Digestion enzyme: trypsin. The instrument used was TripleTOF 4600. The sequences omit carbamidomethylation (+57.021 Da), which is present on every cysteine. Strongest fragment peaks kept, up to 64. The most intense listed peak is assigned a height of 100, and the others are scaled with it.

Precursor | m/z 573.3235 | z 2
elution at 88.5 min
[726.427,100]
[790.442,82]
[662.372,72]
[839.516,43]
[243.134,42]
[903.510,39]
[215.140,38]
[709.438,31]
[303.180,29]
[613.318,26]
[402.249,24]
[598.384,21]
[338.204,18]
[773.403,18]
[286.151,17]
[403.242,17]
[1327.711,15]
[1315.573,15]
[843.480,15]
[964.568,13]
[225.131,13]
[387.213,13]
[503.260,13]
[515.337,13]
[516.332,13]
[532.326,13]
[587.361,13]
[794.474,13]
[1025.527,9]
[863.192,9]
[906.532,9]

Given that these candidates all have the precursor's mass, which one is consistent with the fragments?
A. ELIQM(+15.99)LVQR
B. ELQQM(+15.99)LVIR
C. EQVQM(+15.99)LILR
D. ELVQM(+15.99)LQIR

A; ELIQM(+15.99)LVQR.

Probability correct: 0.99
Peaks accounted for: a2 at 215.14; b2 at 243.13; y2-NH3 at 286.15; y2 at 303.18; b3-H2O at 338.20; y3 at 402.25; y4 at 515.34; b5-H2O at 613.32; y5 at 662.37; y6-CH4SO at 726.43; y6-NH3 at 773.40; y6 at 790.44; y7-CH4SO at 839.52; b7 at 843.48; y7 at 903.51